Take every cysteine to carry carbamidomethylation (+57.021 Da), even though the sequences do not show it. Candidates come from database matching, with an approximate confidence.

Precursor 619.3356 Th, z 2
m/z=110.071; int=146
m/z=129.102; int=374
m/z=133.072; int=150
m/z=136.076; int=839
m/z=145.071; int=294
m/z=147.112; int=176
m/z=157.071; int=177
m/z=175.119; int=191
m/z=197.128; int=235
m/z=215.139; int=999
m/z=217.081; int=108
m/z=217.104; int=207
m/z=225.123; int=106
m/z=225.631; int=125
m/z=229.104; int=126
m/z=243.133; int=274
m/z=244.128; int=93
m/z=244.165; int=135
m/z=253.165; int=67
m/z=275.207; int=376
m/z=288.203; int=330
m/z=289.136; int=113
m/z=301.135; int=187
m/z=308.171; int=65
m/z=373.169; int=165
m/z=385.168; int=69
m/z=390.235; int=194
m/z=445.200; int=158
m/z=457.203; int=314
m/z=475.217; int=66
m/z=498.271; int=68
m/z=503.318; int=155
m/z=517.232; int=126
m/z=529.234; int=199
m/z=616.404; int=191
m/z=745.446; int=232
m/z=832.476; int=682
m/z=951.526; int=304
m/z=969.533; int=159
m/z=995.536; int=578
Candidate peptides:
- ELYSEILDKK 99%
Modified residues: none | Molecular formula: C56H92N12O19 | Monoisotopic mass: 1236.6602 Da | Precursor error: -2.8 ppm | Share of listed intensity explained: 58% | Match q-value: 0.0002 | Taxon: Mus musculus | Order not fixed by the main ion series: E1-L2
Ion assignments: 215.14 -> a2, 136.08 -> imm Y, 832.48 -> y7, 995.54 -> y8, 275.21 -> y2, 129.10 -> y1-H2O, 243.13 -> b2, 745.45 -> y6, 390.24 -> y3, 616.40 -> y5, 147.11 -> y1, 503.32 -> y4, 217.08 -> internal SE, 225.12 -> b2-H2O, 244.13 -> internal DK, 498.27 -> y8++, 475.22 -> b4-H2O

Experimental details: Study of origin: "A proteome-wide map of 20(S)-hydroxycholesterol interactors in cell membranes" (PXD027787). Sample: Mus musculus. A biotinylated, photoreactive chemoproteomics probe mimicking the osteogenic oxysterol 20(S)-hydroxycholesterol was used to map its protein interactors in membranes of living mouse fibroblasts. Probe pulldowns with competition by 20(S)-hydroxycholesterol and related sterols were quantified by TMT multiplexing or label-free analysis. Sample conditions: strain: NIH3T3; material: cell lysate; extract: biotinylated 20(S)-hydroxycholesterol probe pulldown. Digestion: trypsin. MS/MS fragmentation: HCD.